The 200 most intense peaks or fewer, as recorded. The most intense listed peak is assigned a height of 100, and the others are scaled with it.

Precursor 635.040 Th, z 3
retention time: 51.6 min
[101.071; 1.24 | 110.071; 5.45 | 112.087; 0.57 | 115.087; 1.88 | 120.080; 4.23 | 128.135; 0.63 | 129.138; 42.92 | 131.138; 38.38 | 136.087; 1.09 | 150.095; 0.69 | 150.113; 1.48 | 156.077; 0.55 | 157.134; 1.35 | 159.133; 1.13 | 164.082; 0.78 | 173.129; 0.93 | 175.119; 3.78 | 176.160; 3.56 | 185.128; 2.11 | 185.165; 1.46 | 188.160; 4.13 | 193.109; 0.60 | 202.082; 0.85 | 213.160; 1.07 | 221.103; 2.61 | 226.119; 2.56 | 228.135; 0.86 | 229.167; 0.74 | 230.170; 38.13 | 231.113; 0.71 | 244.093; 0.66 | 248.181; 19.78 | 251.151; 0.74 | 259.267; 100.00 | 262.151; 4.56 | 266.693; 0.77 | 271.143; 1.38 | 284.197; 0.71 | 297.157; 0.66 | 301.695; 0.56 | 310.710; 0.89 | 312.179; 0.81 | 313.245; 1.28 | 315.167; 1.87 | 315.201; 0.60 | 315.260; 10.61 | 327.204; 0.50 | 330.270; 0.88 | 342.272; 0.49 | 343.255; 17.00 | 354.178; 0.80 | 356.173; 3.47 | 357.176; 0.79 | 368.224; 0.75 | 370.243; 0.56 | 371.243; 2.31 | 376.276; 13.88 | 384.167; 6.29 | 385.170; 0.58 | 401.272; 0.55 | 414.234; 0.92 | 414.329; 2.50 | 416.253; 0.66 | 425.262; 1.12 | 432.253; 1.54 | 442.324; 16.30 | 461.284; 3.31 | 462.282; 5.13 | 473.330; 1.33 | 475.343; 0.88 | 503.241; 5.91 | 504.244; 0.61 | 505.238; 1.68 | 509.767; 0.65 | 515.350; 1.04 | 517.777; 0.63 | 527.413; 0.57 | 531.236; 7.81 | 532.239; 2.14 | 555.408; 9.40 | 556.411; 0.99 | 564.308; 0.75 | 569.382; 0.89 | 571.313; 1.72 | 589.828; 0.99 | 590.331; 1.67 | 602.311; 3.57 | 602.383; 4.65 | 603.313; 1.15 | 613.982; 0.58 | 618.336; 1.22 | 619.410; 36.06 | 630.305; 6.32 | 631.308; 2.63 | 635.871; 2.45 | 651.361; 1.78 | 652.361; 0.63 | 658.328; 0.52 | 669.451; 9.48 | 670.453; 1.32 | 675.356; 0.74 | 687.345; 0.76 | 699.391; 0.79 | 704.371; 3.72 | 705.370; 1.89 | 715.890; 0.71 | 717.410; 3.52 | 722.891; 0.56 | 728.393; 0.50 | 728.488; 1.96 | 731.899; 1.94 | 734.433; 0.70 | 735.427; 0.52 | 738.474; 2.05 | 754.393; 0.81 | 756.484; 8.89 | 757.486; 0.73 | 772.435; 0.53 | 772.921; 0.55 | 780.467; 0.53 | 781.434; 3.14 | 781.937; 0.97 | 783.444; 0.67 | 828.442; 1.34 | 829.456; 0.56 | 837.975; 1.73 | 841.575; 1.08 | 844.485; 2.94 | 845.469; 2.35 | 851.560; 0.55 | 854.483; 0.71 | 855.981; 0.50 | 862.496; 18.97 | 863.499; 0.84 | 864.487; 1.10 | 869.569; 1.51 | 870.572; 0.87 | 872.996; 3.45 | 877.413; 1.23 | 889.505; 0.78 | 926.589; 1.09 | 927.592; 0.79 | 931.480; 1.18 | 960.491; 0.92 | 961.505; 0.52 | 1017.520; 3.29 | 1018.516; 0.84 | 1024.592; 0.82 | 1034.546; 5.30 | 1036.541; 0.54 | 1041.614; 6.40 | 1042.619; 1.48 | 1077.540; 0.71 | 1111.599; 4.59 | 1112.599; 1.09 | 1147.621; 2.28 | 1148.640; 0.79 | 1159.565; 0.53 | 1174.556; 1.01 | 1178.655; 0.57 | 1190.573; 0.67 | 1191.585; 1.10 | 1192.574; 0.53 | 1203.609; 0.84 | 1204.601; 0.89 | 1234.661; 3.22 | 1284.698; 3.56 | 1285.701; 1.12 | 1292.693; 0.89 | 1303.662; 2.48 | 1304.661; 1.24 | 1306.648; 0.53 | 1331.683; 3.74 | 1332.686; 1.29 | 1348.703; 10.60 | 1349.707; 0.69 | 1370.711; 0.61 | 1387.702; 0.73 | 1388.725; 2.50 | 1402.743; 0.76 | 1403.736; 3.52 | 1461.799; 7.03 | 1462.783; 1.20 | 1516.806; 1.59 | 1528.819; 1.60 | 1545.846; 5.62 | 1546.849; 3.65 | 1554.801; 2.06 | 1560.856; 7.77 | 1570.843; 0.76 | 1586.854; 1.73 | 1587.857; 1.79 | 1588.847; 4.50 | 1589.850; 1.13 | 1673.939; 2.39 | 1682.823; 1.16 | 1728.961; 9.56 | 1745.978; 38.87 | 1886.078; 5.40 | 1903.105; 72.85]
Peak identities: 101.07 is Imm-Q | 112.09 is Imm-R-NH3 | 128.14 is reporter ion | 129.14 is reporter ion | 131.14 is reporter ion | 230.17 is whole tag | 266.69 is y2^2 | 297.16 is INS-H2O internal | 301.70 is y3-NH3^2 | 315.17 is INS internal | 315.26 is a1 | 327.20 is VIN internal | 343.26 is b1 | 376.28 is y1 | 414.23 is VINS internal | 414.33 is a2 | 442.32 is b2 | 515.35 is y2-NH3 | 517.78 is y7^2 | 527.41 is a3 | 555.41 is b3 | 556.41 is b3 13C | 602.38 is y3-NH3 | 619.41 is y3 | 669.45 is b4 | 670.45 is b4 13C | 717.41 is y4-NH3 | 722.89 is y11-NH3^2 | 728.49 is a5 | 734.43 is y4 | 738.47 is b5-H2O | 756.48 is b5 | 757.49 is b5 13C | 841.58 is a6 | 844.49 is y5-H2O | 845.47 is y5-NH3 | 851.56 is b6-H2O | 862.50 is y5 | 863.50 is y5 13C | 869.57 is b6 | 870.57 is b6 13C | 926.59 is b7 | 927.59 is b7 13C | 960.49 is y6-NH3 | 1017.52 is y7-NH3 | 1018.52 is y7-NH3 13C | 1024.59 is b8-NH3 | 1034.55 is y7 | 1041.61 is b8 | 1042.62 is b8 13C | 1147.62 is y8 | 1234.66 is y9 | 1284.70 is b10 | 1285.70 is b10 13C | 1331.68 is y10-NH3 | 1332.69 is y10-NH3 13C | 1348.70 is y10 | 1349.71 is y10 13C | 1461.80 is y11 | 1560.86 is y12 | 1903.11 is prec
Sequence: (tmt)-LVINSLGDQDSRK(tmt) (99%)
Calculated mass: 1902.0940 Da; Backbone bonds with an ion: 12 of 12; Species: Bacillus subtilis; Neutral mass: 1902.098 Da; Order not fixed by the main ion series: none

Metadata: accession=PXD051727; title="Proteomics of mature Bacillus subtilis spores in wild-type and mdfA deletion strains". The sample is from Bacillus subtilis PY79. Experimental condition: strain: PY79; material: mature spores; extract: high pH reversed-phase peptide fraction; fraction: 5. For digestion, trypsin was used. Analysis was carried out on Orbitrap Fusion.